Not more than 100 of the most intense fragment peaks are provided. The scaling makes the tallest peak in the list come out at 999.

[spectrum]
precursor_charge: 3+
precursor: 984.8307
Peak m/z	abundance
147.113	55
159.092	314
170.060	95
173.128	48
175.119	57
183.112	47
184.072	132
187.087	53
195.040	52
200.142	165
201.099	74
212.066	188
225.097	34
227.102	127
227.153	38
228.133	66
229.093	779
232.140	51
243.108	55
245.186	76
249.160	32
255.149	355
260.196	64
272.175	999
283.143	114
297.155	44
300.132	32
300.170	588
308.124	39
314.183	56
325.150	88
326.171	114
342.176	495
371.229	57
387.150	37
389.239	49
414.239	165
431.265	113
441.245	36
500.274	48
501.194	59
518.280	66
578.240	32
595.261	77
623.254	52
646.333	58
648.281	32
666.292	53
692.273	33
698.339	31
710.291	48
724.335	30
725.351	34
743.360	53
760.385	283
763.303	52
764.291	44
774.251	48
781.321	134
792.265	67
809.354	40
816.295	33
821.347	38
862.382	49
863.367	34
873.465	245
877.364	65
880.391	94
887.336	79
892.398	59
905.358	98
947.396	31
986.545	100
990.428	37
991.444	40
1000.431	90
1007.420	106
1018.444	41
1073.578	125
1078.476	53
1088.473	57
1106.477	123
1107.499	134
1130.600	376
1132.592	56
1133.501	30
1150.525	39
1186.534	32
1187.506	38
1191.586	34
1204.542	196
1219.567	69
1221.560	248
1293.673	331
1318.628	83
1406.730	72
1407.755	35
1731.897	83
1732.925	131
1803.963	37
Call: NNIVDAANNHSAPEVLYGSLLNQEELK [secure]
Monoisotopic mass: 2951.4625 Da | Error: +2.6 ppm | Share of listed intensity explained: 46% | Backbone bonds with an ion: 20 of 26 | Protein's organism: Homo sapiens | Precursor neutral mass: 2951.470 Da | Order not shown by the fragments: D5-A7, N8-S11
Peak identities:
| m/z | ion |
|---|---|
| 147.11 | y1 |
| 201.10 | a2 |
| 212.07 | b2-NH3 |
| 225.10 | internal-HS |
| 227.10 | internal-PE |
| 228.13 | internal-NI |
| 229.09 | b2 |
| 243.11 | internal-NQ |
| 260.20 | y2 |
| 300.13 | internal-ANN |
| 308.12 | internal-YGS |
| 314.18 | a3 |
| 325.15 | b3-NH3 |
| 326.17 | internal-PEV |
| 342.18 | b3 |
| 371.23 | y3-H2O |
| 387.15 | internal-QEE |
| 389.24 | y3 |
| 441.25 | b4 |
| 500.27 | y4-H2O |
| 501.19 | internal-NQEE |
| 518.28 | y4 |
| 646.33 | y5 |
| 698.34 | b7 |
| 724.34 | b14++ |
| 743.36 | y6-NH3 |
| 760.39 | y6 |
| 873.47 | y7 |
| 986.55 | y8 |
| 1073.58 | y9 |
| 1130.60 | y10 |
| 1133.50 | b11-NH3 |
| 1150.53 | b11 |
| 1204.54 | b12-NH3 |
| 1221.56 | b12 |
| 1293.67 | y11 |
| 1318.63 | b13 |
| 1406.73 | y12 |
| 1731.90 | y15 |

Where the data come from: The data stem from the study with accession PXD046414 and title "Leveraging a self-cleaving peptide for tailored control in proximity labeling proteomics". The analysed material came from Homo sapiens. Conditions of this sample: material: cells; extract: streptavidin pull-down of biotinylated proteins. Enzyme used for proteolysis: trypsin. Instrument: Q Exactive HF. Processing: isotope clusters collapsed and converted to charge 1; other peaks left as measured.